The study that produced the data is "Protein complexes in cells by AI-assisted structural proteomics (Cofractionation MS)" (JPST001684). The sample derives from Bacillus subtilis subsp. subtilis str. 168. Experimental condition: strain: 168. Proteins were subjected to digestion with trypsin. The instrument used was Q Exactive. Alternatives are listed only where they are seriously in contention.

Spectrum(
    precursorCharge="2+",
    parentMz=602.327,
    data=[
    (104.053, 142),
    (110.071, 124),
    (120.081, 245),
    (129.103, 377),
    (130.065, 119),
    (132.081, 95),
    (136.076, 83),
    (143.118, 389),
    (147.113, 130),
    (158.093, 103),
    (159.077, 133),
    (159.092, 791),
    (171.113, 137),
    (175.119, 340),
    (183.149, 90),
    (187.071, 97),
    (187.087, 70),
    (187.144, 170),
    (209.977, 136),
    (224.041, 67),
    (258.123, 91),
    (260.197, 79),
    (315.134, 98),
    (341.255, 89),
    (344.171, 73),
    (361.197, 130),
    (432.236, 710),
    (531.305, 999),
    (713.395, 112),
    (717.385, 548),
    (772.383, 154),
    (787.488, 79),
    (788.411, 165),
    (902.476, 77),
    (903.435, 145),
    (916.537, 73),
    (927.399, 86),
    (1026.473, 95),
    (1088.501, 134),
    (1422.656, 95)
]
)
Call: DATEDVVTILK
Estimated confidence: 90%
Modified residues: none
Formula: C52H90N12O20
Explained intensity: 12%
Bonds covered: 5 of 10
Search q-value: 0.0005
Species: Bacillus subtilis
Order not fixed by the main ion series: D1-A2, D5-I9
Assigned peaks: 129.103: y1-H2O+, 147.113: y1+, 159.077: a2+, 187.071: b2+, 260.197: y2+, 787.488: y7+, 916.537: y8+